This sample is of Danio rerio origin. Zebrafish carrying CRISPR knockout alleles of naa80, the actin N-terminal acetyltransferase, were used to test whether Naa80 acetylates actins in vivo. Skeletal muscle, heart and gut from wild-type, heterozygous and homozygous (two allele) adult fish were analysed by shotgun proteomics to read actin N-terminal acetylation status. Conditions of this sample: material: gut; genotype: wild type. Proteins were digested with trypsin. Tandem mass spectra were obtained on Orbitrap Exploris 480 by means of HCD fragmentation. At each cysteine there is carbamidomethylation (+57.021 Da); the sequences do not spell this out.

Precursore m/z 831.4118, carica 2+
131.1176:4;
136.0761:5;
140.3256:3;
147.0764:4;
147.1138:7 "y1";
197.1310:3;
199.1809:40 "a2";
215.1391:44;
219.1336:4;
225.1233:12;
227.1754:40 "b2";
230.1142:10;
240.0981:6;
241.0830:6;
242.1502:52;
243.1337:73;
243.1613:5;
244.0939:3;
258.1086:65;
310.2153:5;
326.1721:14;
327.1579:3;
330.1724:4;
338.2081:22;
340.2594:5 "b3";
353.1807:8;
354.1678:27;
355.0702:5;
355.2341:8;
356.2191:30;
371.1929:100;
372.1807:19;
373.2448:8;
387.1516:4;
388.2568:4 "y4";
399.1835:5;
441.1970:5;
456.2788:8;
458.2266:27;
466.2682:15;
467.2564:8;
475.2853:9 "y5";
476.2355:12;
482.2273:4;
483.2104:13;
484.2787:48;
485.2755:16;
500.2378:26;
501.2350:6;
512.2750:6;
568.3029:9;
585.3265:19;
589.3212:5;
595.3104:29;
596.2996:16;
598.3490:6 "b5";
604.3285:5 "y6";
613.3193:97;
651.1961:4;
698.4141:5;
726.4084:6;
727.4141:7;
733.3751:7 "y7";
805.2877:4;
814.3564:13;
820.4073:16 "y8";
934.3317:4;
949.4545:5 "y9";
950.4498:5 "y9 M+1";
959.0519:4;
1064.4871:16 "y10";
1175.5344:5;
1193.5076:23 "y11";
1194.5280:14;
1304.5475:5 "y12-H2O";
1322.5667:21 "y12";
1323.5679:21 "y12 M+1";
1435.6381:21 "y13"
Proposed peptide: LLLEEDESEESGAIK
Match probability: 0.99
Molecular formula: C70H116N16O30 | Calculated monoisotopic mass: 1660.8043 Da | Precursor error: +2.8 ppm | Cleavages seen: 11 of 14